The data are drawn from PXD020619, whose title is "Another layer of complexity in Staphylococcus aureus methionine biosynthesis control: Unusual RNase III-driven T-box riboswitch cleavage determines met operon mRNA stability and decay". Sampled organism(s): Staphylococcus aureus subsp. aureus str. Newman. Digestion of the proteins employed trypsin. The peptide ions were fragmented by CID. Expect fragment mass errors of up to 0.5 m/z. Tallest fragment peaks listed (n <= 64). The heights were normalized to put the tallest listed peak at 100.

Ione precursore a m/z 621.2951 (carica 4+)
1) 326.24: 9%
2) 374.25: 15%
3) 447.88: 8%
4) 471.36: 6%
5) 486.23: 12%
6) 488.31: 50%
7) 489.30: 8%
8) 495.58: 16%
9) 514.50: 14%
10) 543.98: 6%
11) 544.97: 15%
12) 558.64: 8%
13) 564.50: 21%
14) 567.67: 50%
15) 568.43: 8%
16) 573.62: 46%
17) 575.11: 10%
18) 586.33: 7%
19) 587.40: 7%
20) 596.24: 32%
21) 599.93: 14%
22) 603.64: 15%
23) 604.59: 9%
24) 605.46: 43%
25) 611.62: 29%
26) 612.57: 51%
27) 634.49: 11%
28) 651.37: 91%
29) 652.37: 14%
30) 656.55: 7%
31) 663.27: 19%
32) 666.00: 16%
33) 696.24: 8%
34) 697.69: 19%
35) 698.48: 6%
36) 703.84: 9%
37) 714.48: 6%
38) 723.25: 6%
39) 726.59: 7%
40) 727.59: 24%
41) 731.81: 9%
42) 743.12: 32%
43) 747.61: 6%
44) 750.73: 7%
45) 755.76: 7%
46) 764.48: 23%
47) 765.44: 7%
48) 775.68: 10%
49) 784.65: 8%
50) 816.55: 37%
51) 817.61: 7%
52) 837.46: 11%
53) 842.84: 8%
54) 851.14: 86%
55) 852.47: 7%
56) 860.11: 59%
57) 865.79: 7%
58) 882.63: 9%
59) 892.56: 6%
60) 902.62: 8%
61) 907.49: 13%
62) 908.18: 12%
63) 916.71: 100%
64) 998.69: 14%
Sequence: MSDQHNLKEQLC[Carbamidomethyl]FSLYNAQR [0.99]
Modifications: carbamidomethylation on C12 | Formula: C105H164N32O34S2 | Share of listed intensity explained: 54% | Bonds covered: 7 of 19 | Protein: HTH-type transcriptional regulator MgrA (mgrA, P0C1S0) | Residues: 1-20 | Species: Staphylococcus aureus | Measured neutral mass: 2481.151 Da
Peak identities:
1) 326.24: 9% y5(2+)
2) 374.25: 15% y3
3) 447.88: 8% none
4) 471.36: 6% y4-NH3
5) 486.23: 12% none
6) 488.31: 50% y4
7) 489.30: 8% y4 iso1
8) 495.58: 16% none
9) 514.50: 14% none
10) 543.98: 6% none
11) 544.97: 15% b13(3+)
12) 558.64: 8% none
13) 564.50: 21% none
14) 567.67: 50% none
15) 568.43: 8% none
16) 573.62: 46% b14(3+)
17) 575.11: 10% none
18) 586.33: 7% none
19) 587.40: 7% none
20) 596.24: 32% none
21) 599.93: 14% none
22) 603.64: 15% none
23) 604.59: 9% none
24) 605.46: 43% none
25) 611.62: 29% b15(3+)
26) 612.57: 51% none
27) 634.49: 11% none
28) 651.37: 91% y5
29) 652.37: 14% y5 iso1
30) 656.55: 7% none
31) 663.27: 19% none
32) 666.00: 16% b16(3+)
33) 696.24: 8% b6-NH3
34) 697.69: 19% none
35) 698.48: 6% none
36) 703.84: 9% none
37) 714.48: 6% none
38) 723.25: 6% none
39) 726.59: 7% none
40) 727.59: 24% none
41) 731.81: 9% none
42) 743.12: 32% b12(2+)
43) 747.61: 6% none
44) 750.73: 7% none
45) 755.76: 7% none
46) 764.48: 23% y6
47) 765.44: 7% y6 iso1
48) 775.68: 10% none
49) 784.65: 8% y19(3+)
50) 816.55: 37% b13(2+)
51) 817.61: 7% none
52) 837.46: 11% none
53) 842.84: 8% none
54) 851.14: 86% b14-H2O(2+)
55) 852.47: 7% none
56) 860.11: 59% b14(2+)
57) 865.79: 7% none
58) 882.63: 9% none
59) 892.56: 6% none
60) 902.62: 8% none
61) 907.49: 13% b15-H2O(2+)
62) 908.18: 12% none
63) 916.71: 100% b15(2+)
64) 998.69: 14% none